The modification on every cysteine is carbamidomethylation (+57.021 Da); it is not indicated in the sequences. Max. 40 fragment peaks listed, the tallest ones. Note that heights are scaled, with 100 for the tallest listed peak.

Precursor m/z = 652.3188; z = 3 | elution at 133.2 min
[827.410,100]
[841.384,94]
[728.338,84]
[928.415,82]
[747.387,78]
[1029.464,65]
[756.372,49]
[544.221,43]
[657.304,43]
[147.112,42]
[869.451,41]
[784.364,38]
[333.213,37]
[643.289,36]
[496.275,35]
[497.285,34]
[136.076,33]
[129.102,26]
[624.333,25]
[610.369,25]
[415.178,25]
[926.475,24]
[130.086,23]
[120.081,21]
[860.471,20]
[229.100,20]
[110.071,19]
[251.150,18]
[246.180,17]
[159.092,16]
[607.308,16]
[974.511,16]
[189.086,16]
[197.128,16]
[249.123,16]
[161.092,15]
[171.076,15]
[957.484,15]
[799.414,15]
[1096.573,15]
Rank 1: VPMWELAVTSGCQYSVK
Match confidence: secure, 99%
Alternatives: none in contention
Formula: C87H135N21O26S2 | Mass error: +0.9 ppm | Matched intensity: 77% | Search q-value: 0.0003 | Neutral mass: 1953.935 Da | Residues the ladder does not order: V1-P2, M3-E5
Fragment ions:
[827.410,100] b7
[841.384,94] y7
[728.338,84] internal PMWELA
[928.415,82] y8
[747.387,78] none
[1029.464,65] y9
[756.372,49] b6
[544.221,43] internal PMWE
[657.304,43] internal PMWEL
[147.112,42] y1
[869.451,41] none
[784.364,38] y6
[333.213,37] y3
[643.289,36] b5
[496.275,35] y4
[497.285,34] none
[136.076,33] imm(Y)
[129.102,26] y1-H2O
[624.333,25] y5
[610.369,25] none
[415.178,25] internal PMW
[926.475,24] b8
[130.086,23] y1-NH3
[120.081,21] none
[860.471,20] none
[229.100,20] internal PM
[110.071,19] none
[251.150,18] none
[246.180,17] y2
[159.092,16] imm(W)
[607.308,16] y5-NH3
[974.511,16] none
[189.086,16] internal TS
[197.128,16] b2
[249.123,16] none
[161.092,15] internal TS-CO
[171.076,15] internal TS-H2O
[957.484,15] none
[799.414,15] a7
[1096.573,15] none

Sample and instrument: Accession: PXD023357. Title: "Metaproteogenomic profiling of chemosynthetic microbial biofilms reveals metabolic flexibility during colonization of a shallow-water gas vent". Proteins were proteolysed with trypsin.